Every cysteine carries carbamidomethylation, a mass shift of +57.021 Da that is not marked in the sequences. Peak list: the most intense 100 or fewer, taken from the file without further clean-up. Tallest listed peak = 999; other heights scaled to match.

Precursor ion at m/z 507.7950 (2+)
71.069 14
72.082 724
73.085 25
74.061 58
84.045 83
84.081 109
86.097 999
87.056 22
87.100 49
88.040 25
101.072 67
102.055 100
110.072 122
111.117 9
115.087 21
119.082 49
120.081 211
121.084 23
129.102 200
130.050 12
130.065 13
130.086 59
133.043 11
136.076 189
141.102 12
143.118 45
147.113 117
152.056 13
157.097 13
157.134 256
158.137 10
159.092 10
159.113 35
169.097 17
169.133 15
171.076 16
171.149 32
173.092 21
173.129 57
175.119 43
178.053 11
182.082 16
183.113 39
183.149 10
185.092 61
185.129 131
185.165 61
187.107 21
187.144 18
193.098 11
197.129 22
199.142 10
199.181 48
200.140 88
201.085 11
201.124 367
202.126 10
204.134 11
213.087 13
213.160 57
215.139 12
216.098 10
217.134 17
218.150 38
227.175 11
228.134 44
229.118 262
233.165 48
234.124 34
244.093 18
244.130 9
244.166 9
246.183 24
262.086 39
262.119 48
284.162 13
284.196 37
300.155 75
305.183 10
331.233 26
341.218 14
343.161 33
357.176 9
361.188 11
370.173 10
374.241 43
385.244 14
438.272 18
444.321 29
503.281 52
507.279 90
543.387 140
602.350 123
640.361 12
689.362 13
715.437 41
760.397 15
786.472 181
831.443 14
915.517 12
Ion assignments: y1 +K at 147.113, y3 +NL at 374.241, y4 +E at 503.281, y5 +V at 602.350, y6 +I at 715.437, y7 +A at 786.472, y8 +E at 915.517, b2 +VE at 229.118, b3 +A at 300.155, y1-H2O at 129.102, y1-NH3 at 130.086, a2 at 201.124, int. AI-CO at 157.134, int. EA-CO at 173.092, int. AI at 185.129, int. IV-CO at 185.165, int. NL-CO at 200.140, int. EA at 201.085, int. IV at 213.160, int. EN-CO at 216.098, int. NL at 228.134, int. EN at 244.093, int. AIV at 284.196, int. VEN at 343.161, int. ENL at 357.176, Imm-V at 72.082, Imm-E-H2O at 84.045, Imm-K-NH3 at 84.081, Imm-L/I at 86.097, Imm-N at 87.056, Imm-E at 102.055, Imm-V isotope at 73.085, Imm-L/I isotope at 87.100, int. AI-CO isotope at 158.137, a2 isotope at 202.126
Candidates:
1. VEAIVENLK (prob. 0.99)
Monoisotopic mass: 1013.5757 Da; Precursor mass error: -0.3 ppm; Explained intensity: 67%; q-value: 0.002; Organism: Mus musculus; Peptide ends: one end was not made by the enzyme

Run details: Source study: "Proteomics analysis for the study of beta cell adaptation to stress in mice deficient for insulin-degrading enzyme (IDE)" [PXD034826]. Species: Mus musculus. Sample details: strain: NOD; material: pancreatic islets. Cleavage enzyme: trypsin. The peptides were measured on timsTOF. Note that fragments of known charge are reported as if singly charged.